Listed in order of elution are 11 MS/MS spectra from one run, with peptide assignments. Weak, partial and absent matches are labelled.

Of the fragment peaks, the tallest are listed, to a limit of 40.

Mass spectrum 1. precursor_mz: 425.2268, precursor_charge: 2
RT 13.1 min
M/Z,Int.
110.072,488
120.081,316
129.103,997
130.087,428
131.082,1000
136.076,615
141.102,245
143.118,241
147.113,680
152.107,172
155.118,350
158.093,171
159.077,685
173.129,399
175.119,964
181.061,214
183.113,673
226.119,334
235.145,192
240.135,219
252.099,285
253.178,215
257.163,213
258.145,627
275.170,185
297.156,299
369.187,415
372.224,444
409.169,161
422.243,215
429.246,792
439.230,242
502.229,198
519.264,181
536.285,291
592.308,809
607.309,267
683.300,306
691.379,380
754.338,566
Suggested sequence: SAVVSGSSR
Match confidence: low, 40%
Annotated peaks: a2 (131.082), y1 (175.119), y6 (592.308), b2 (159.077), b3 (258.145), y7 (691.379), b3-H2O (240.135), y1-NH3 (158.093)

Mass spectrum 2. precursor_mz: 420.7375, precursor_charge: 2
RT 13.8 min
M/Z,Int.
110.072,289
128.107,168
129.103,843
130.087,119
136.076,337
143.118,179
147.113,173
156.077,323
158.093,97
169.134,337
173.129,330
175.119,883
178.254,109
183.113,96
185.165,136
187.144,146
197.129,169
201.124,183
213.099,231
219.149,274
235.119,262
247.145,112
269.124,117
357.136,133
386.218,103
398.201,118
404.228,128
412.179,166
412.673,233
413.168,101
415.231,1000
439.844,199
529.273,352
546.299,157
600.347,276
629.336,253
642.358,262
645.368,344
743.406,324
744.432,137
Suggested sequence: KEASLHR
Match confidence: very low, 30%
Annotated peaks: y1 (175.119), imm H (110.072), b4-H2O (398.201), y1-NH3 (158.093)

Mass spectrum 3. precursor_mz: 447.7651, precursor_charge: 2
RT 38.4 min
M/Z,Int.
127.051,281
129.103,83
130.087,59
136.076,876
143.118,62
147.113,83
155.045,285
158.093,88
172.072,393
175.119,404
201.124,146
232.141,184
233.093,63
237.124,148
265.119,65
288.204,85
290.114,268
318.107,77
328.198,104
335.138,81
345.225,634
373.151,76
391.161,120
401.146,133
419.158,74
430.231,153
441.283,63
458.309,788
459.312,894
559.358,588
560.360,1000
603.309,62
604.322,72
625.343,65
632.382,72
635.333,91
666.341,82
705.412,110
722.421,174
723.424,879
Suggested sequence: unidentified
Some peaks fit a peptide that may have been co-isolated: GNYTLGIR [z=2] - b2 (172.072), y1 (175.119), y2 (288.204), b3 (335.138), y3 (345.225), y4 (458.309), y5 (559.358), y6 (722.421)

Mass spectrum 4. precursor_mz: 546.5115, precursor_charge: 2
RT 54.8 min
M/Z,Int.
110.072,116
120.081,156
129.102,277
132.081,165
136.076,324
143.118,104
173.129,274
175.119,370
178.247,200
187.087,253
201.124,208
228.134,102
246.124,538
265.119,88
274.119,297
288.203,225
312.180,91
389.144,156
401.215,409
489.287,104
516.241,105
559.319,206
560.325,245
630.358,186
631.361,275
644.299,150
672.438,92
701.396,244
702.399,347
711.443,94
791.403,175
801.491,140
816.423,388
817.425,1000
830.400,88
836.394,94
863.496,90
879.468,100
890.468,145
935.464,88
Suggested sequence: unknown
Some peaks fit a peptide that may have been co-isolated: SWDAAAAELR [z=2] - y1 (175.119), b2 (274.119), y2 (288.203), b3 (389.144), y5 (559.319), y6 (630.358), y7 (701.396), y8 (816.423)

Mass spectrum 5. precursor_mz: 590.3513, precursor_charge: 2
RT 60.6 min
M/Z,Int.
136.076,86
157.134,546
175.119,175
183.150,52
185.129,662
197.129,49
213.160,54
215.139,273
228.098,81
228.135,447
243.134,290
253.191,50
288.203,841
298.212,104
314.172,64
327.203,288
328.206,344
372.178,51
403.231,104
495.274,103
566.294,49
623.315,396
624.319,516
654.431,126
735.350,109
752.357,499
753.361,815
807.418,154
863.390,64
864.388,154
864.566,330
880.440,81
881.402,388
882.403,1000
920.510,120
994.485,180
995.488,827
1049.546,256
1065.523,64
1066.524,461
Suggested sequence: none found
Some peaks fit a peptide that may have been co-isolated: LALEEGYDLR [z=2] - y1 (175.119), b2 (185.129), y2 (288.203), b3 (298.212), y3 (403.231), y4 (566.294), y5 (623.315), y6 (752.357), y7 (881.402), y8 (994.485), y9 (1065.523)

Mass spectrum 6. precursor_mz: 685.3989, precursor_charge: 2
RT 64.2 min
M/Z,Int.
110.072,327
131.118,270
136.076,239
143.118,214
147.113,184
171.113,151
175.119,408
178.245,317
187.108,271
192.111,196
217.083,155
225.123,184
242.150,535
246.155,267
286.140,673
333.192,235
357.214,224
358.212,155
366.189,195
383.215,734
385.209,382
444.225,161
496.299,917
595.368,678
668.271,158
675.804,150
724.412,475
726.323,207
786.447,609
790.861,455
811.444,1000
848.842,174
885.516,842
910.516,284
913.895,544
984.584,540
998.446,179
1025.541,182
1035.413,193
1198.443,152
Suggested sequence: unidentified

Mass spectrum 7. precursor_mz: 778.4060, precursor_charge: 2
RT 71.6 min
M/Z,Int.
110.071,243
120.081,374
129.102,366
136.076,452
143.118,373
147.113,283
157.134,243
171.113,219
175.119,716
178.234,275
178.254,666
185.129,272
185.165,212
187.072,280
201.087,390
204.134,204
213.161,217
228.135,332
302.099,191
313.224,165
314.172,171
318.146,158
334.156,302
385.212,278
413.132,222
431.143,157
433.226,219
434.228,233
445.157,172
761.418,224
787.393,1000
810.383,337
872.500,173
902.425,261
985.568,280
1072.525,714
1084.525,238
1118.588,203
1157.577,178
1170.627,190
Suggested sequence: ALEAVGLDPETIGDR
Match confidence: fairly high, 90%
Annotated peaks: y7 (787.393), y1 (175.119), y10 (1072.525), internal AVG (228.135), b4 (385.212), b2 (185.129), y8 (902.425), a2 (157.134), b3 (314.172)

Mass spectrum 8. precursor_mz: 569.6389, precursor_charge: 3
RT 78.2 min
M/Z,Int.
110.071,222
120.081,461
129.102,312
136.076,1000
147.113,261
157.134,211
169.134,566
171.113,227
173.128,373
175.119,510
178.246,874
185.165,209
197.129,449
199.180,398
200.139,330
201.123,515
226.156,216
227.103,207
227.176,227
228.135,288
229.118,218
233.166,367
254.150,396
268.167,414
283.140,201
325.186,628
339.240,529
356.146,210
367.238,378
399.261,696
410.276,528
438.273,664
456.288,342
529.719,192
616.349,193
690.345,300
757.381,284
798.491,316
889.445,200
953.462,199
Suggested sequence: LITVEVYGAASEVEAR
Match confidence: low, 45%
Annotated peaks: imm Y (136.076), y1 (175.119), a2 (199.180), y6 (690.345), b2 (227.176), y9 (889.445)

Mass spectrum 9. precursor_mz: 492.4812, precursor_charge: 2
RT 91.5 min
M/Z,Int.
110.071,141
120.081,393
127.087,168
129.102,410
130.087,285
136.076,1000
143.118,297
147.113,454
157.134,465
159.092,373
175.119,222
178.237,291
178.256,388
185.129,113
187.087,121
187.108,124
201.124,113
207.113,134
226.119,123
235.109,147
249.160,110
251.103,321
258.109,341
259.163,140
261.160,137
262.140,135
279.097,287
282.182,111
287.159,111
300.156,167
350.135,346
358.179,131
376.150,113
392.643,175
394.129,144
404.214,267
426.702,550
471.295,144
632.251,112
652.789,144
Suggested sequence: unknown

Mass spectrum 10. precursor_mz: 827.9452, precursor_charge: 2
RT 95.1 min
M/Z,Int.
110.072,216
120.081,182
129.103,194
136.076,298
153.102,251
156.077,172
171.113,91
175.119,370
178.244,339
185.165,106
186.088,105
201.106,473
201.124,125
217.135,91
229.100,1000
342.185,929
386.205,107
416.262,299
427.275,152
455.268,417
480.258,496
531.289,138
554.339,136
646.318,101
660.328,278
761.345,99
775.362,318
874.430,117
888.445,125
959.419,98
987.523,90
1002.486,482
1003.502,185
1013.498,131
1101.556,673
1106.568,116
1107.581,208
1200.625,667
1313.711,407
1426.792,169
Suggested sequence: no peptide assigned

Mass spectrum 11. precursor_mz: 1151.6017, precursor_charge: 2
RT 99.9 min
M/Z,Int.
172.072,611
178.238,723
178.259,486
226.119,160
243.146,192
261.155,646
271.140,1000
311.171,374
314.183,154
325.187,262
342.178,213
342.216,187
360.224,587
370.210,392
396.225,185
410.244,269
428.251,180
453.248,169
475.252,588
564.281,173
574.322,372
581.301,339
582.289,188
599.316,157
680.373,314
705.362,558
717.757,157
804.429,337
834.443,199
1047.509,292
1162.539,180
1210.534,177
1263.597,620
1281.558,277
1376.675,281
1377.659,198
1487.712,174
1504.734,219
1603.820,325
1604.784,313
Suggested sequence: unknown
Some peaks fit a peptide that may have been co-isolated: GNVVAGTVVQITDNEVMVDVGGK [z=2] - b2 (172.072), y3 (261.155), b3 (271.140), y4 (360.224), b4 (370.210), y5 (475.252), y6 (574.322), b7 (599.316), y7 (705.362), y8 (804.429), y10 (1047.509), y11 (1162.539), y12 (1263.597), y13 (1376.675), y14 (1504.734)

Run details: Sample organism: Moorella thermoacetica ATCC 39073. Recorded for this sample: strain: ATCC 39073. Enzymatic digestion was performed using trypsin. Instrument: Orbitrap Fusion Lumos (fragmentation by HCD).